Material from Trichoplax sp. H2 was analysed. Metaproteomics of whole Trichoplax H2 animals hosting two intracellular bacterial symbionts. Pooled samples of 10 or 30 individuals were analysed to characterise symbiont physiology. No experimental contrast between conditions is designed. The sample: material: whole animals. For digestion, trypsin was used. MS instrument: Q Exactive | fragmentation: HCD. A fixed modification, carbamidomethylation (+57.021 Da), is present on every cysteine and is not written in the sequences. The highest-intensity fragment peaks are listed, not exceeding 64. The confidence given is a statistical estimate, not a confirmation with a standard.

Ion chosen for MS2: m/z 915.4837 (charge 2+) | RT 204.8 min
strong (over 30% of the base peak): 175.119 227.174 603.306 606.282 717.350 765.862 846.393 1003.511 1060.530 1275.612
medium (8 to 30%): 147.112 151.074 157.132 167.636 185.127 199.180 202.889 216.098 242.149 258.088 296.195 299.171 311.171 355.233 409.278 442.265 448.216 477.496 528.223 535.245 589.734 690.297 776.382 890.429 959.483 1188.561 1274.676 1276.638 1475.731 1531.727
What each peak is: 175.119 y1 +R | 603.306 y5 | 717.350 y6 +N | 846.393 y7 +E | 959.483 y8 +L | 1060.530 y9 +T | 1275.612 y11 +SQ | 1475.731 y13 +SL | 227.174 b2 +LL | 355.233 b3 +Q | 442.265 b4 +S | 199.180 a2 | 216.098 QS internal | 242.149 LQ internal
Top candidate: LLQSLSQTLENPTTER
Posterior probability: 99%
Modified residues: none
Calculated mass: 1828.9531 Da
Explained intensity: 50%
Backbone bonds with an ion: 10 of 15
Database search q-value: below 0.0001
Source protein: FERM domain-containing protein (TRIADDRAFT_19795, B3RHY4)
Residues: 2142-2157
Observed mass: 1828.953 Da
Residues the ladder does not order: S6-Q7, P12-E15